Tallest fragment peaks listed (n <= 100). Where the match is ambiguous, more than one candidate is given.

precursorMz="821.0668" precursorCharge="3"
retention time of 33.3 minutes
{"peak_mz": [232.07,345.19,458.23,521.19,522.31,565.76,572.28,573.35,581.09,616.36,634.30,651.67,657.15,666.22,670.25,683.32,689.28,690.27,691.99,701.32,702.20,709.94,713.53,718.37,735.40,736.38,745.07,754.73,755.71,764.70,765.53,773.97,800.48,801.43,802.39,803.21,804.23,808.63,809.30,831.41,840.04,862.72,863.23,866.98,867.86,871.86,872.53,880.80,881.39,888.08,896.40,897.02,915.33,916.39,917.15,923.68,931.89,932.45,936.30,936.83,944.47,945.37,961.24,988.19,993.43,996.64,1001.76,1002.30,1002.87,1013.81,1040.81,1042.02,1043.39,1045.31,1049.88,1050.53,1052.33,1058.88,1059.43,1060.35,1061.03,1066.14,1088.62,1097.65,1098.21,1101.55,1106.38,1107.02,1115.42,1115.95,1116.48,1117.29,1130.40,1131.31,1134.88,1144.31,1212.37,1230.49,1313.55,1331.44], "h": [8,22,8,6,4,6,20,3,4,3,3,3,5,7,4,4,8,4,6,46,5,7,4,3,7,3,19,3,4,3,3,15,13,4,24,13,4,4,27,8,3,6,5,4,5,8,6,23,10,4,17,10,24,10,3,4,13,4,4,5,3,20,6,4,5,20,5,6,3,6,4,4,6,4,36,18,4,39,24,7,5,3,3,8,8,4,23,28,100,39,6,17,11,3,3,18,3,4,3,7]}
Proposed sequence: EVLQEAGMDKETSQDVENIIGR (near certain, 99%)
Modified residues: none | Formula: C101H169N29O40S | Precursor mass error: -0.7 ppm | Explained intensity: 59% | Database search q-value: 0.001 | Source protein: Elongation factor 2 (fusA, Q9HM85) | Protein positions: 519-540
Peak labels: 232.07 -> y2, 345.19 -> y3, 458.23 -> y4, 572.28 -> y5, 701.32 -> y6, 800.48 -> y7, 915.33 -> y8, 1130.40 -> y10, 802.39 -> y14++, 867.86 -> y15++, 896.40 -> y16++, 931.89 -> y17++, 996.64 -> y18++, 1117.29 -> y20++, 670.25 -> b6, 1101.55 -> b10, 1230.49 -> b11, 666.22 -> b12++, 709.94 -> b13++, 773.97 -> b14++, 831.41 -> b15++, 880.80 -> b16++, 1058.88 -> b19++, 1115.42 -> b20++, 1144.31 -> b21++, 683.32 -> y6-H2O, 1313.55 -> b12-H2O, 1049.88 -> b19-H2O++, 1106.38 -> b20-H2O++, 745.07 -> y13++ or y20+++, 945.37 -> b17++ or a9, 573.35 -> y5 isotope, 702.20 -> y6 isotope, 801.43 -> y7 isotope, 916.39 -> y8 isotope, 1131.31 -> y10 isotope

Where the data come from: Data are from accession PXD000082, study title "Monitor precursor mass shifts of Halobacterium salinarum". Species listed for the study: Halobacterium salinarum and Homo sapiens. Sample conditions: strain: NRC-1; material: gas vesicle-depleted cell lysate; medium: complex Halobacterium medium with trace metals (CM+). Protease used: trypsin. For these measurements the instrument was LTQ Orbitrap and fragmentation was done by CID. Expect fragment mass errors of up to 0.5 m/z.